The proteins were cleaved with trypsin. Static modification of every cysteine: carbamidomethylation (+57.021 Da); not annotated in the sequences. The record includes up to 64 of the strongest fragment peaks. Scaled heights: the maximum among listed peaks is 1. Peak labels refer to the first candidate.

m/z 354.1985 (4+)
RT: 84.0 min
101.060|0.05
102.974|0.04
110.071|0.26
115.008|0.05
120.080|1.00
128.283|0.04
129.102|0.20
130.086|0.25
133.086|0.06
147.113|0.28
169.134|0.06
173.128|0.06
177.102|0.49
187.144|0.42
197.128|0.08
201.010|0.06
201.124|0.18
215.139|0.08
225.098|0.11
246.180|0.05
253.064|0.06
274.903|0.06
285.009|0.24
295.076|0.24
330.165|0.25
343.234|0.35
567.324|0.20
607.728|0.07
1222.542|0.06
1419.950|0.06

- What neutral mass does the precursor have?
  M = (m/z − 1.00728) × 4 = 1412.765 Da.

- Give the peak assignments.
  147.113 = y1 +K; 246.180 = y2 +V; 343.234 = y3 +P; 567.324 = y5 +SH; 215.139 = b2 +TL; 330.165 = b3 +D; 129.102 = y1-H2O; 130.086 = y1-NH3; 197.128 = b2-H2O; 187.144 = a2; 173.128 = internal-LS-CO; 201.124 = internal-LS; 225.098 = internal-SH; 110.071 = imm(H); 120.080 = imm(F)

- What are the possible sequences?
  TLDLSLGFSHPVK
Estimated confidence: 0.99

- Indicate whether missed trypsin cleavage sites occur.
  The peptide contains none.

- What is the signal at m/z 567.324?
  That's y5 at m/z 567.324, in other words the last 5 residues (SHPVK), charge 1+.

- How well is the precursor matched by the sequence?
  A theoretical m/z of 354.1989 puts the error at -1.0 ppm.